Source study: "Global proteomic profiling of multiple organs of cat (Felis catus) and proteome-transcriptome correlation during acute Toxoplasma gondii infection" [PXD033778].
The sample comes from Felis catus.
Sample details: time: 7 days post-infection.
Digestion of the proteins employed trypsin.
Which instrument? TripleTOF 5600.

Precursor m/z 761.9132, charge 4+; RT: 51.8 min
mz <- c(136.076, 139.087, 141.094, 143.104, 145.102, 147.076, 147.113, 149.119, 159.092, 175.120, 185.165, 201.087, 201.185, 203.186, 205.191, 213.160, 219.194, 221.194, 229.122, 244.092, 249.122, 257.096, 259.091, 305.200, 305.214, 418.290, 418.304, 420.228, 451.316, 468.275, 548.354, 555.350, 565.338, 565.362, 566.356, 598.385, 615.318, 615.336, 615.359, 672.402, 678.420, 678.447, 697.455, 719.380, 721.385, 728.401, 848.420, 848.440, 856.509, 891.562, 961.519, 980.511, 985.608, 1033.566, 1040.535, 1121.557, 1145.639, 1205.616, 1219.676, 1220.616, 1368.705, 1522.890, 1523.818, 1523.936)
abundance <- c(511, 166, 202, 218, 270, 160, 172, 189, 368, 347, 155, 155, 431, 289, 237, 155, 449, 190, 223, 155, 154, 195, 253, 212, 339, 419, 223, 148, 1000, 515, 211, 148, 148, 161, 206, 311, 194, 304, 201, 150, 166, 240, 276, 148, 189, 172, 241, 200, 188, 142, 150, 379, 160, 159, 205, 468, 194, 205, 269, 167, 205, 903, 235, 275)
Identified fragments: y1 +K(itraq8) 451.316, y2 +N 565.362, y3 +L 678.447, y5 +NV 891.562, b1 +(itraq8)-Y 468.275, b2 +F 615.336, imm(Y) 136.076, imm(W) 159.092, cleaved tag 305.214
Assignment: (itraq8)-YFLQANDQQDLVEWVNVLNK(itraq8) (prob. 90%)
Mods: an iTRAQ 8-plex tag on the N-terminus and an iTRAQ 8-plex tag on K20
Elemental formula: C125[13C]14H214N34[15N]2O40
Matched intensity: 22%
Bonds covered: 6 of 19
Stretches of unproven order: L3-V15, N16-V17